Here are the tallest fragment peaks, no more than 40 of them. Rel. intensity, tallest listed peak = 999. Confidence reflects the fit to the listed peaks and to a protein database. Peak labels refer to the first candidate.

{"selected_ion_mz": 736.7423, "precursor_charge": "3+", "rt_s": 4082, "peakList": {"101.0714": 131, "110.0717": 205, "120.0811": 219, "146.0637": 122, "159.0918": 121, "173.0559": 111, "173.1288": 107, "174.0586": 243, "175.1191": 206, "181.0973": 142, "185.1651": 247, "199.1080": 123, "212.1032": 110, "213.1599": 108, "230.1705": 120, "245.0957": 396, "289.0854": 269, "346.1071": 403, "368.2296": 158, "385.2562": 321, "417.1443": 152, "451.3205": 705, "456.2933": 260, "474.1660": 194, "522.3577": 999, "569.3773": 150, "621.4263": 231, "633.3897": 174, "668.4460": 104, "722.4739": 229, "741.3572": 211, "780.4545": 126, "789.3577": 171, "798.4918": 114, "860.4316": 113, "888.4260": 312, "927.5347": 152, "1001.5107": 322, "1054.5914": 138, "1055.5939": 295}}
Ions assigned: 451.32 is y1, 522.36 is y2, 621.43 is y3, 722.47 is y4, 213.16 is b2, 741.36 is b6, 888.43 is b7, 1001.51 is b8, 185.17 is a2, 860.43 is a7, 245.10 is internal-PM(ox), 101.07 is Q immonium, 110.07 is H immonium, 120.08 is F immonium
Peptide candidates:
* VLDFEHFLPM(ox)LQTVAK(tmtpro) [0.98]
Mods: oxidation on M10 and a TMTpro tag on K16
Calculated mass: 2207.1985 Da
Precursor mass error: +3.0 ppm
Backbone bonds with an ion: 8 of 15
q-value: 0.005
Protein match: Myosin light polypeptide 6 (MYL6, P60660)
Organism: Homo sapiens
Precursor neutral mass: 2207.205 Da
Order not fixed by the main ion series: V1-L2, D3-H6, P9-Q12

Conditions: The sample derives from Homo sapiens. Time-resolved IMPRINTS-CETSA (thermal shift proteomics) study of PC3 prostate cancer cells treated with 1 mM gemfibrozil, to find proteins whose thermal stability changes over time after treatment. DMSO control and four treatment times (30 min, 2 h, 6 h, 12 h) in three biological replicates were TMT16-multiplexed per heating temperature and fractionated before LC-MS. Conditions of this sample: strain: PC3; fraction: 18. Enzyme: trypsin. Run on Q Exactive, fragmented with HCD.